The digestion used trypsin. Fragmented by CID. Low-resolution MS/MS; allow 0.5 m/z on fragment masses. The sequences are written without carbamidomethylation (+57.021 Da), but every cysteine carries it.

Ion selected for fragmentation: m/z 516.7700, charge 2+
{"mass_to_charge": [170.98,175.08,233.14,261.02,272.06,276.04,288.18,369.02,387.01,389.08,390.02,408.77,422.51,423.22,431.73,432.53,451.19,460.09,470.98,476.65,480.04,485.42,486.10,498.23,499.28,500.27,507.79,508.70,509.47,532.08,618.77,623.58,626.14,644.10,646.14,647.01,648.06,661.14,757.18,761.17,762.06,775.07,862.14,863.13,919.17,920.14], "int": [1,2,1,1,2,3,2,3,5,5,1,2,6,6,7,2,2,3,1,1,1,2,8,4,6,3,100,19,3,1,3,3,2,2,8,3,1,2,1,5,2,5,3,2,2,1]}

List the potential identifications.
LGTDEGALTR
Reliability: 99%

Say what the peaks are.
y1 = 175.08; y2 = 276.04; b4-18 = 369.02; b4 = 387.01; y3 = 389.08; y3 iso1 = 390.02; y8^2 = 431.73; y4 = 460.09; prec-18^2 = 507.79; b7-18 = 626.14; b7 = 644.10; y6 = 646.14; y6 iso1 = 647.01; b8 = 757.18; y7 = 761.17; y7 iso1 = 762.06

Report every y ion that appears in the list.
y1, y2, y3, y4, y6, y7 and y8.

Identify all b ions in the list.
b4, b7 and b8.

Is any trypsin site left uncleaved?
Missed sites: 0.